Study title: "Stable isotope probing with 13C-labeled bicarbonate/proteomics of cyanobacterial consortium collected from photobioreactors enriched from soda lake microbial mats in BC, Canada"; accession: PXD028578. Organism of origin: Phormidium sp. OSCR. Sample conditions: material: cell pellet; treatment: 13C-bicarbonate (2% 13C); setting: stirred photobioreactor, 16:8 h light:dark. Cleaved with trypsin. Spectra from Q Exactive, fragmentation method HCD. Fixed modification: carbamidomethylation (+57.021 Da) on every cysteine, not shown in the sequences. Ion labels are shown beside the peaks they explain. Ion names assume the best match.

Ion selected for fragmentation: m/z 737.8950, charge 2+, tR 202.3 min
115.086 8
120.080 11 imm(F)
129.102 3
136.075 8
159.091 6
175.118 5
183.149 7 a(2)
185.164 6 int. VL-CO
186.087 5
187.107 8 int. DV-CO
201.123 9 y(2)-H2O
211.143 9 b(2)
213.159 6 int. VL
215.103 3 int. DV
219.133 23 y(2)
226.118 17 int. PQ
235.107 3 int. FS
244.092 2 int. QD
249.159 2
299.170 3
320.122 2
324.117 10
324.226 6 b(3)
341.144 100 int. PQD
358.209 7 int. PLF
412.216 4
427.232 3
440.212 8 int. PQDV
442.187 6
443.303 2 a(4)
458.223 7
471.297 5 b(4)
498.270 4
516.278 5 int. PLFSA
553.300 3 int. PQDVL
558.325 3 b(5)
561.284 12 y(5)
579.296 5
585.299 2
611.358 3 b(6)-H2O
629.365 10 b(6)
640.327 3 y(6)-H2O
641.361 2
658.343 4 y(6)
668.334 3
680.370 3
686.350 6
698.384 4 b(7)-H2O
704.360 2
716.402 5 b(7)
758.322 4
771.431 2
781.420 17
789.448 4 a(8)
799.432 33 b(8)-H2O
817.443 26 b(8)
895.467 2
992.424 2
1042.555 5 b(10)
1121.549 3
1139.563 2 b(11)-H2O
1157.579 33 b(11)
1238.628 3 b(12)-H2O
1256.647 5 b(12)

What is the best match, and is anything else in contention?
{"LPLFSASTPQDVLS": "very strong"}

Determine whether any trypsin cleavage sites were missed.
No missed sites.

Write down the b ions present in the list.
b2, b3, b4, b5, b6, b7, b8, b10, b11 and b12.

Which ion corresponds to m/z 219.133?
The m/z 219.133 peak is y(2), meaning the last 2 residues (LS), charge 1+.

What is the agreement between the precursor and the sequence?
Compared with the calculated m/z (737.8930), the error amounts to +2.7 ppm.